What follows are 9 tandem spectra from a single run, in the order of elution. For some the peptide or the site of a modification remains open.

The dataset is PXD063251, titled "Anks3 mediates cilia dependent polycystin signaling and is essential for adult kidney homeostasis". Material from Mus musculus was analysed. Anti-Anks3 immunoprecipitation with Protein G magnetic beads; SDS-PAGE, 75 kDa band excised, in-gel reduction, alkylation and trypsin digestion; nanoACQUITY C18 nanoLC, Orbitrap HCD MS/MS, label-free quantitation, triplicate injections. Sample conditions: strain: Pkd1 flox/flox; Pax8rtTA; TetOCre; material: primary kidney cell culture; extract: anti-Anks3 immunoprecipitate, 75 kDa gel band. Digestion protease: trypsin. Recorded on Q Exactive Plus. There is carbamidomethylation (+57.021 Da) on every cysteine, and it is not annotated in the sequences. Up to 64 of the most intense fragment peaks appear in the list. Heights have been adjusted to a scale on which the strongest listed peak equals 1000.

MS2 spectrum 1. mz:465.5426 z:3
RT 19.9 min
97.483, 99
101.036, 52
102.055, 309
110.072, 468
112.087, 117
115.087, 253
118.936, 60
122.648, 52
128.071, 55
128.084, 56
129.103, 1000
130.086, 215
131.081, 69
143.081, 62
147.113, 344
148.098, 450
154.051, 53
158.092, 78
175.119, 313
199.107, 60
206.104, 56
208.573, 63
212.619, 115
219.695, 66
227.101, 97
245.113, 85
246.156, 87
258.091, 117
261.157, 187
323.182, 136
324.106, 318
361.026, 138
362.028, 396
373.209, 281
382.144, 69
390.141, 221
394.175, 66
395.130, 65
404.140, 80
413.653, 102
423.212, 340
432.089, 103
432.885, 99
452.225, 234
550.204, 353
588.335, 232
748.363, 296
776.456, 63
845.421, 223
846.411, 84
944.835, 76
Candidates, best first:
* RS(+79.97)PEPCSKPEK (0.98)
Identified fragments:
102.055,Imm-E
112.087,Imm-R-NH3
129.103,y1-H2O
130.086,y1-NH3
147.113,y1
323.182,b3-H3PO4
324.106,b2
373.209,y3
404.140,b6^2
423.212,y7^2
432.885,precursor-H3PO4^3
452.225,b4-H3PO4
550.204,b4
588.335,y5
748.363,y6
845.421,y7

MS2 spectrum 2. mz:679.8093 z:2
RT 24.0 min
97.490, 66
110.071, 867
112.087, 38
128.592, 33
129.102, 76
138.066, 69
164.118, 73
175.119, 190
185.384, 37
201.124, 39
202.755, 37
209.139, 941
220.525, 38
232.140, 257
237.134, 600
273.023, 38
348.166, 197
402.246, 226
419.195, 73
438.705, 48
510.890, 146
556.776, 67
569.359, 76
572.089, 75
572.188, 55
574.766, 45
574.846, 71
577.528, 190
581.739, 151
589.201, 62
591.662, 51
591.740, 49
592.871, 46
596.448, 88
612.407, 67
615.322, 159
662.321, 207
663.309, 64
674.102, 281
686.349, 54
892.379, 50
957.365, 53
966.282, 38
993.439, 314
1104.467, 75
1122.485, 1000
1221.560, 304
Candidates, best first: no reliable match

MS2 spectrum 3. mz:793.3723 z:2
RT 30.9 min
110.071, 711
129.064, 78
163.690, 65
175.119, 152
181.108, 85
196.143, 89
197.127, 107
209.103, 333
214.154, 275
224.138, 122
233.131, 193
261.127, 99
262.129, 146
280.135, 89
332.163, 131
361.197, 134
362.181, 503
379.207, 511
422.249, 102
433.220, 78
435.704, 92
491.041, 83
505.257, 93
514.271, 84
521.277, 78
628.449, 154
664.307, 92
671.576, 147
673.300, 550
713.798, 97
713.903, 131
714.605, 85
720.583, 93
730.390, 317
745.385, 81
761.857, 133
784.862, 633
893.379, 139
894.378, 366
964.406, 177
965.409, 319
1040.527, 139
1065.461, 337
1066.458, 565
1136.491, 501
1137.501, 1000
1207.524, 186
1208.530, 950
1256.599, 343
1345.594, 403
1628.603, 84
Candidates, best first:
* QIHAATAGACGE(+14.02)TER (0.20)
* QIHAATAGACGETE(+14.02)R (0.20)
* something unlisted (0.60)
Localization is not certain.
Identified fragments under the best match:
110.071,Imm-H
175.119,y1
214.154,a2
224.138,b2-H2O
361.197,b3-H2O
362.181,b3-NH3
379.207,b3
433.220,b4-NH3
521.277,b5
784.862,precursor-NH3^2
893.379,y8
964.406,y9
1065.461,y10
1136.491,y11
1207.524,y12

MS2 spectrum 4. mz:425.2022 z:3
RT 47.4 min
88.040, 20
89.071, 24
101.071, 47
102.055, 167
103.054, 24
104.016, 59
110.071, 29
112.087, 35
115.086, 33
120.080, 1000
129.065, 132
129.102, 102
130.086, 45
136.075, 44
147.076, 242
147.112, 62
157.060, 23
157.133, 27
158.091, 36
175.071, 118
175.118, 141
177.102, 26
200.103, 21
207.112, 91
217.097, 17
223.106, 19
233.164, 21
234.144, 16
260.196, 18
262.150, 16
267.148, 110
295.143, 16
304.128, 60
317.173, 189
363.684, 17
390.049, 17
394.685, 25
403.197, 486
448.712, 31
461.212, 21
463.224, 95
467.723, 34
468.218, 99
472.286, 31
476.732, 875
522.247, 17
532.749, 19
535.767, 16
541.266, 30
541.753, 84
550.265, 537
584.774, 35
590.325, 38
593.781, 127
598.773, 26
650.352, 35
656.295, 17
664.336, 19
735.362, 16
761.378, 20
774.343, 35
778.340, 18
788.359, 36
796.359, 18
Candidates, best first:
* SSFFGDR(+14.02)GSGSR (0.85)
* something unlisted (0.15)
Identified fragments:
88.040,Imm-D
112.087,Imm-R-NH3
120.080,Imm-F
147.076,a2
157.060,b2-H2O
158.091,y1-NH3
175.071,b2
175.118,y1
262.150,y2
267.148,int(FF-CO)
295.143,int(FF)
304.128,b3-H2O
317.173,y6^2
394.685,y8-NH3^2
403.197,y8^2
463.224,y5
467.723,y9-H2O^2
468.218,y9-NH3^2
476.732,y9^2
541.753,y10-NH3^2
550.265,y10^2
584.774,y11-H2O^2
593.781,y11^2
788.359,y8-NH3

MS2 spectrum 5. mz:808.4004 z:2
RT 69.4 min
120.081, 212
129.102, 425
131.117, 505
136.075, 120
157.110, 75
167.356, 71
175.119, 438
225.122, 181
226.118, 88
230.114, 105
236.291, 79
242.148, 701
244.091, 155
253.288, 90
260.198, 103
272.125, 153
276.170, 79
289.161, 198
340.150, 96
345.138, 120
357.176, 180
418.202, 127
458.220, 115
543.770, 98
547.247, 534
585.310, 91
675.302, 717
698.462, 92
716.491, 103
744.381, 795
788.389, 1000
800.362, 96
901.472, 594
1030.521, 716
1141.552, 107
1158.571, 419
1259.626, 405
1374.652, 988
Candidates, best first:
* LQDTQELLQEENR (0.99)
Identified fragments:
175.119,y1
225.122,b2-NH3
230.114,int(TQ)
242.148,b2
244.091,int(QD)
289.161,y2
340.150,b3-NH3
345.138,int(QDT)
357.176,b3
418.202,y3
458.220,b4
547.247,y4
675.302,y5
788.389,y6
901.472,y7
1030.521,y8
1141.552,y9-NH3
1158.571,y9
1259.626,y10
1374.652,y11

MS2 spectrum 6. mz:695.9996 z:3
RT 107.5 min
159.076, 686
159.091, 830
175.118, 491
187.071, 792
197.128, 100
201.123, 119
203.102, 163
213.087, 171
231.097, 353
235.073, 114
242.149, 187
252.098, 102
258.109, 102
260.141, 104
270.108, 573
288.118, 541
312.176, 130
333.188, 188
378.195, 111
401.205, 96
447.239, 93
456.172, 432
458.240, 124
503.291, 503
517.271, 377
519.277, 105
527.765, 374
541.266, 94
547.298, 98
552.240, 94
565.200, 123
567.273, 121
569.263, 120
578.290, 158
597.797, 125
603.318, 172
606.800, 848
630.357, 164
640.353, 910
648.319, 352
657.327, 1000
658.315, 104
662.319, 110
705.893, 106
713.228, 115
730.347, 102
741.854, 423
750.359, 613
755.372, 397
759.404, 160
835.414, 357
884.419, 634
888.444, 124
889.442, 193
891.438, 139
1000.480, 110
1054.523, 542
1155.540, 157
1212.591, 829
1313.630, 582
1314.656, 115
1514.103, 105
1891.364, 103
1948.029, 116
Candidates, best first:
* N(+0.98)ATEGLWTGTGLEDHGLASR (0.90)
Identified fragments:
159.076,a2
159.091,Imm-W
175.118,y1
187.071,b2
203.102,int(TE-CO)
213.087,int(TE-H2O)
231.097,int(TE)
242.149,int(GLA)
270.108,b3-H2O
288.118,b3
333.188,y3
378.195,y7^2
401.205,int(TEGL)
456.172,b5-H2O
458.240,int(GLWT)
503.291,y5
527.765,y10^2
578.290,y11^2
597.797,y12-H2O^2
606.800,y12^2
640.353,y6
648.319,y13-H2O^2
657.327,y13^2
741.854,y14-NH3^2
750.359,y14^2
755.372,y7
835.414,y16^2
884.419,y8
1054.523,y10
1212.591,y12
1313.630,y13

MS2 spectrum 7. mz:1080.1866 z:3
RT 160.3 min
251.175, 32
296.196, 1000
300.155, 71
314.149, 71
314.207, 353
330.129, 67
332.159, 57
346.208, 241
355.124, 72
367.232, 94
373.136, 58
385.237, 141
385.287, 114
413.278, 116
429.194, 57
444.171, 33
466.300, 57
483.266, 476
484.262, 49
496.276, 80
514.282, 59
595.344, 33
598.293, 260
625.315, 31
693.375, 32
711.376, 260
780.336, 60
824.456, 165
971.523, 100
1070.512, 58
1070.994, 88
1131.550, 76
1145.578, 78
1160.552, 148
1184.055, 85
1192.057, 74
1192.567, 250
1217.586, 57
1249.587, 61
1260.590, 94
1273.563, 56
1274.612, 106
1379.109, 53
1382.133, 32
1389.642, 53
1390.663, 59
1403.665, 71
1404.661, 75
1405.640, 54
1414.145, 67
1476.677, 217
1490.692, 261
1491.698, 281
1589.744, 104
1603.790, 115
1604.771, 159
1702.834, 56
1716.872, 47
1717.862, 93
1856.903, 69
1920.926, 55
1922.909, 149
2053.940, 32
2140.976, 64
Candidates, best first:
* VTLVAEENPFSMSMLLSEECFILDHGAAK (0.75)
* something unlisted (0.25)
Identified fragments:
296.196,b3-H2O
300.155,int(VAE)
314.149,int(PFS-H2O)
314.207,b3
330.129,int(AEE)
332.159,int(PFS)
346.208,y4
355.124,int(EEN-H2O)
373.136,int(EEN)
413.278,b4
429.194,int(VAEE)
444.171,int(AEEN)
466.300,b5-H2O
483.266,y5
595.344,b6-H2O
598.293,y6
693.375,y7-H2O
711.376,y7
824.456,y8
971.523,y9
1131.550,y10
1192.057,y21^2
1260.590,y11
1389.642,y12
1404.661,y25-H2O^2
1405.640,b13
1476.677,y13
1589.744,y14
1702.834,y15
1920.926,y17

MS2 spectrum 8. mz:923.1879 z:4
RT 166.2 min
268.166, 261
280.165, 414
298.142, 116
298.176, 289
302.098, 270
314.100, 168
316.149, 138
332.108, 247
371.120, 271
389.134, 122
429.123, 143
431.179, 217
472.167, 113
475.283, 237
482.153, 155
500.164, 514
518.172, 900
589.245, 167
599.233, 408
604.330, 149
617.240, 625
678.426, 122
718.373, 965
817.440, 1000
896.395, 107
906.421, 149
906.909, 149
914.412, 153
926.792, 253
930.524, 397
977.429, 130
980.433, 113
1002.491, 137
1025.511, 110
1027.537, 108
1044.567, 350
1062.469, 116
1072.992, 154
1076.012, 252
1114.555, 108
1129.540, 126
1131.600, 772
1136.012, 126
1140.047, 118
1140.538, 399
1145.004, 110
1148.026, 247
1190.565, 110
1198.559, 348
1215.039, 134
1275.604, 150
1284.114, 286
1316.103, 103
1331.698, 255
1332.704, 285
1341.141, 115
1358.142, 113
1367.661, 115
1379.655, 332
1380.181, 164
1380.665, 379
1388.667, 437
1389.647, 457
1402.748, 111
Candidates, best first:
* ADDSEVPSLPLGLTGAFEDTSFASLSNLVNENTLK with a calcium ion in place of two protons (+37.947 Da); the site is not settled (0.40)
* something unlisted (0.60)
Identified fragments:
268.166,int(PLG)
280.165,int(PSL-H2O)
298.142,int(SEV-H2O)
298.176,int(PSL)
302.098,b3
314.100,int(DSE-H2O)
316.149,int(SEV)
332.108,int(DSE)
371.120,b4-H2O
389.134,b4
431.179,int(DSEV)
475.283,y4
500.164,b5-H2O
518.172,b5
589.245,a6
599.233,b6-H2O
604.330,y5
617.240,b6
718.373,y6
817.440,y7
896.395,b9-H2O
914.412,b9
930.524,y8
1027.537,y9-NH3
1044.567,y9
1131.600,y10
1148.026,y21^2
1198.559,y22^2
1379.655,y26-H2O^2
1388.667,y26^2
1402.748,y13

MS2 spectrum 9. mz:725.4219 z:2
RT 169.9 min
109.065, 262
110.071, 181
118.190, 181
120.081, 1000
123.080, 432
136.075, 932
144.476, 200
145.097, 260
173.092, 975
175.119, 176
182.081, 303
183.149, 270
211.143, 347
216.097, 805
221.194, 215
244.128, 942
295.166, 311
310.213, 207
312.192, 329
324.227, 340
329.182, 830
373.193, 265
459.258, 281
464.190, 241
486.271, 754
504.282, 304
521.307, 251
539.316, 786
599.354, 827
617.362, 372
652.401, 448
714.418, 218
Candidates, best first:
* TAAFLLPILSQIY (0.99)
Identified fragments:
120.081,Imm-F
136.075,Imm-Y
145.097,a2
173.092,b2
182.081,y1
183.149,int(LP-CO)
211.143,int(LP)
216.097,int(SQ)
244.128,b3
295.166,y2
324.227,int(LLP)
329.182,int(LSQ)
486.271,b5-H2O
504.282,b5
539.316,int(PILSQ)
599.354,b6-H2O
617.362,b6
652.401,int(PILSQI)
714.418,b7